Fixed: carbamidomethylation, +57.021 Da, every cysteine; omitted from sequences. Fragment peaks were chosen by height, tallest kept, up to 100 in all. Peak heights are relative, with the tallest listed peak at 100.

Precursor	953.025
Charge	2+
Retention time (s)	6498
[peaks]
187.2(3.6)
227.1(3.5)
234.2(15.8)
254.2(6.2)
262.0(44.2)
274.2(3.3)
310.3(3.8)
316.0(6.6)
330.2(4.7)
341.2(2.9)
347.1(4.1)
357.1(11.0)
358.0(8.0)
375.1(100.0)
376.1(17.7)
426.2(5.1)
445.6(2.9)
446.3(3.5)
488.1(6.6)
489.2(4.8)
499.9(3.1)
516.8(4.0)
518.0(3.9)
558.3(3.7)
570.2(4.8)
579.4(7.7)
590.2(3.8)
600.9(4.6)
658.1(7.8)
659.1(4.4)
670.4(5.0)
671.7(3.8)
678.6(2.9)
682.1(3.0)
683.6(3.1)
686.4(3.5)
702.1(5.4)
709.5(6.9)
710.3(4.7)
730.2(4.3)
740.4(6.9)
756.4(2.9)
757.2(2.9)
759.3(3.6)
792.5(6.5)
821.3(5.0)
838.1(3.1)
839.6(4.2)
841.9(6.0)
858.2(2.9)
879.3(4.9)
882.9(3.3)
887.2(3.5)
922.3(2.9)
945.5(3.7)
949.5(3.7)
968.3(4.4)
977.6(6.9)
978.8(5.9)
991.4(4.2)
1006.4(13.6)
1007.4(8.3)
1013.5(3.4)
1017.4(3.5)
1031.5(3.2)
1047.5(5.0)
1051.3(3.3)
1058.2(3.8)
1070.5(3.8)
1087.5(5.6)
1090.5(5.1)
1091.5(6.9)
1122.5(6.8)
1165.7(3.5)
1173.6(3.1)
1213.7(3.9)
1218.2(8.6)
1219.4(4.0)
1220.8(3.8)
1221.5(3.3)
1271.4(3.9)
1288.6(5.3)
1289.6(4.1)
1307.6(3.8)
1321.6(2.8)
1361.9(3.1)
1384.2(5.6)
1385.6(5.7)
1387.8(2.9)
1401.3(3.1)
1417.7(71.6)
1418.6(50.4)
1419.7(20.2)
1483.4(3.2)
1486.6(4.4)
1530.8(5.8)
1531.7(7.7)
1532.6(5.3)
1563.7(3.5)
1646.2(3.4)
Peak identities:
  579.4 y5
  1090.5 y10
  1417.7 y13 +PTE
  1530.8 y14 +I
  262.0 b2 +NF
  375.1 b3 +L
  488.1 b4 +I
  686.4 b6 +PT
  357.1 b3-H2O
  234.2 a2
  347.1 a3
  376.1 b3 13C
  1418.6 y13 13C
Best match: NFLIPTELGEIVTSIMK
Conf.: 99%
Other possibilities: nothing close
Modifications: none | Chemical formula: C87H145N19O26S | Share of listed intensity explained: 46% | Backbone bonds with an ion: 6 of 16 | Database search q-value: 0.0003 | Protein match: DNA topoisomerase 1 (topA, D6GRC4) | Protein positions: 495-511 | Protein's organism: Filifactor alocis | Observed mass: 1904.035 Da

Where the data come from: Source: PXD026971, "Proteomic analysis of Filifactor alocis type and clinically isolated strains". Taxon: Filifactor alocis. Recorded for this sample: material: cells; medium: fastidious anaerobe agar; time: 3 days; extract: tryptic digest (PreOmics iST). Protein cleavage by trypsin. Run on Orbitrap Fusion, fragmented with HCD. Fragment masses are of low resolution, good to about 0.5 m/z.